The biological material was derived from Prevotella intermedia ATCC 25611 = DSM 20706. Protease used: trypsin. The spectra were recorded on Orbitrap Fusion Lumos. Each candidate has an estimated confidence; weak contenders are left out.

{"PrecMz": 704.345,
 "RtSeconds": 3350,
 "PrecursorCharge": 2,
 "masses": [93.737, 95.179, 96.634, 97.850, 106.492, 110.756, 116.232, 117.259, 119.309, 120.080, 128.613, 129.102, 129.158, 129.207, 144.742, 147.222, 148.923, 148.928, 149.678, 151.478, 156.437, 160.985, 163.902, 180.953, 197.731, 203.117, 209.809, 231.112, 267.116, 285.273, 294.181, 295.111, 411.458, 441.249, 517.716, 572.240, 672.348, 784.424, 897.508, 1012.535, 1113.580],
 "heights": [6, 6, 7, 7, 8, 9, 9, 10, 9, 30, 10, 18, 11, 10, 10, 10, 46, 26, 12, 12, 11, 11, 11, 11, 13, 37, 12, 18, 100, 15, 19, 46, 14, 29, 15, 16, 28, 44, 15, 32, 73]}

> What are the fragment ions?
imm(F)	120.080
y1-18	129.102
b2-64	231.112
a2	267.116
y2	294.181
b2	295.111
y3	441.249
parent-64^2	672.348
y6	784.424
y7	897.508
y8	1012.535
y9	1113.580

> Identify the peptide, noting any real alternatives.
  M[+15.9949]FTDLETLFFK	99%